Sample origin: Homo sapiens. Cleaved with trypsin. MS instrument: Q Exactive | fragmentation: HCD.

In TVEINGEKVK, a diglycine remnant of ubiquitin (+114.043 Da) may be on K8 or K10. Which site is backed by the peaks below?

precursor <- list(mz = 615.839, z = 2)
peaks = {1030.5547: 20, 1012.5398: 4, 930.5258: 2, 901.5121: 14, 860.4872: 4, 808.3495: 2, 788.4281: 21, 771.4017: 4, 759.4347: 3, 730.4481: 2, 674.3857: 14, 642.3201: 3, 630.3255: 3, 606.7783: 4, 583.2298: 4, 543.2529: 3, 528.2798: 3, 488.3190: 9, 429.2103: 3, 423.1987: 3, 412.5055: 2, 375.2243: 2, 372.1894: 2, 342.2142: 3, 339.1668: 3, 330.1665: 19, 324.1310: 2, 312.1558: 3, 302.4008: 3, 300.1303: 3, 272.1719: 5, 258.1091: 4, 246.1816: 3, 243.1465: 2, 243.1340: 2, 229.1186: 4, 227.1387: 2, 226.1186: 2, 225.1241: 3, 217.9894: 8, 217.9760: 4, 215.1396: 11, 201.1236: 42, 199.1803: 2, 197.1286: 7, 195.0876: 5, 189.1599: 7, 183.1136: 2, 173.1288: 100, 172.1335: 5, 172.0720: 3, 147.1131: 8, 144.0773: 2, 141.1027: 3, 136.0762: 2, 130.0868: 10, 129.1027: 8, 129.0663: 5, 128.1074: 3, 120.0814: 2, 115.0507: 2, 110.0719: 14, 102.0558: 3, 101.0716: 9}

y1 at 147.1131 and y2 at 246.1816: consistent with K8, not with K10. The location is K8: TVEINGEK[GG]VK.

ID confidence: 99%
Matched peaks:
102.0558 imm(E)
129.1027 y1-H2O
130.0868 y1-NH3
144.0773 NG-CO internal
147.1131 y1
172.0720 NG internal
173.1288 a2
183.1136 b2-H2O
201.1236 b2
215.1396 EI-CO internal
225.1241 EI-H2O internal
229.1186 VE internal
243.1340 EI internal
246.1816 y2
312.1558 b3-H2O
330.1665 b3
342.2142 K[GG]V internal
372.1894 EK[GG] internal
429.2103 GEK[GG] internal
488.3190 y3
528.2798 GEK[GG]V internal
543.2529 NGEK[GG] internal
674.3857 y5
771.4017 y6-NH3
788.4281 y6
901.5121 y7
1012.5398 y8-H2O
1030.5547 y8